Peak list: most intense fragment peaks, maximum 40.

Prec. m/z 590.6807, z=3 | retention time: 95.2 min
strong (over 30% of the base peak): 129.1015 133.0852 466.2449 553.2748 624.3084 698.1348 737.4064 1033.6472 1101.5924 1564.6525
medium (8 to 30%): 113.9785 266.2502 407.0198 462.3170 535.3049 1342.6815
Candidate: GTIVGIKPAPVIASFSGR [90%]
Monoisotopic mass: 1769.0200 Da
Matched intensity: 44%
Backbone bonds with an ion: 5 of 17
Source protein: Subtilisin-like protease SBT1.6 (SBT1.6, O49607)
Location: 471-488
Taxon: Arabidopsis thaliana
Precursor neutral mass: 1769.020 Da
Interpreted peaks:
y(4): 466.2449
y(5): 553.2748
y(6): 624.3084
y(7): 737.4064
b(11): 1033.6472
y(11): 1101.5924

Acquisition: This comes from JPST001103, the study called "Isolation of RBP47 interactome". Taxonomy: Arabidopsis thaliana. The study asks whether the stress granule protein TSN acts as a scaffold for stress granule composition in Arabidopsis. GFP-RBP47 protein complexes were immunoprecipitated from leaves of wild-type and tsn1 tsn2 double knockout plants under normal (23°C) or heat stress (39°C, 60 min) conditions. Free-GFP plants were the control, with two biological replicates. The protease used was trypsin. Instrument used: LTQ Orbitrap.